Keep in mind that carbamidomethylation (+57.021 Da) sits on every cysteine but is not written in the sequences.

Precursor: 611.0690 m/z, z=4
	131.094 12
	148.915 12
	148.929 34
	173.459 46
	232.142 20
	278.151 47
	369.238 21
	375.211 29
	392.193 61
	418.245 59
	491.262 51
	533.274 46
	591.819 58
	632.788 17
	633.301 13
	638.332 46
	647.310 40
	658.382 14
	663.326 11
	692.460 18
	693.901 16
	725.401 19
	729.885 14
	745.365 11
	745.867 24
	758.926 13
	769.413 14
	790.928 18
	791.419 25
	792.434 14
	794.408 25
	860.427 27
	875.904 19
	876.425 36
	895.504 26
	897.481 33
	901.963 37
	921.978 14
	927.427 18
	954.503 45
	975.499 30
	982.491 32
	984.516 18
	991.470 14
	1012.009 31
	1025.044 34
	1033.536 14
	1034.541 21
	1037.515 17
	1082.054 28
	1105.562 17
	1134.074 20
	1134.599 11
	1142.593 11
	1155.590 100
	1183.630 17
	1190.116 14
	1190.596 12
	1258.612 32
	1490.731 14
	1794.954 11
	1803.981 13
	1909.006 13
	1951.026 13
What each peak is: 369.238 z3, 375.211 c3, 632.788 c11^2+, 658.382 z12^2+, 692.460 z6, 693.901 z13^2+, 875.904 c16^2+, 927.427 c8, 1034.541 z19^2+, 1037.515 c19^2+, 1142.593 c21^2+
Peptide: SNREPNPDEAHTNSAILPLLPR
P(correct): 90%
Other contenders: n/a
Precursor mass error: +0.4 ppm
Matched intensity: 12%
Bond coverage: 8 of 21
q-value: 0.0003
From protein: Interleukin-1 receptor accessory protein-like 1 (Il1rapl1, P59823)
Observed mass: 2440.247 Da
Residues whose order the peaks leave open: S1-R3, E4-D8, T12-I16, L17-L19, L20-P21

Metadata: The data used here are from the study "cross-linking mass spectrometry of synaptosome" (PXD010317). Sample organism: Mus musculus. Synaptosomes/microsomes isolated by sucrose-gradient centrifugation, cross-linked with 1 mM DSSO, reduced, alkylated, Lys-C/trypsin digested, SCX fractionated; C18 reversed-phase LC on Orbitrap with CID-MS2-MS3-ETD-MS2 acquisition. Sample conditions: run type: fraction series; strain: C57BL/6; material: cerebellum; extract: synaptosome fraction; treatment: DSSO cross-linking; fraction: SCX fraction 18. Enzymatic digestion was performed using trypsin. Which instrument and fragmentation? LTQ Orbitrap Elite and ETD.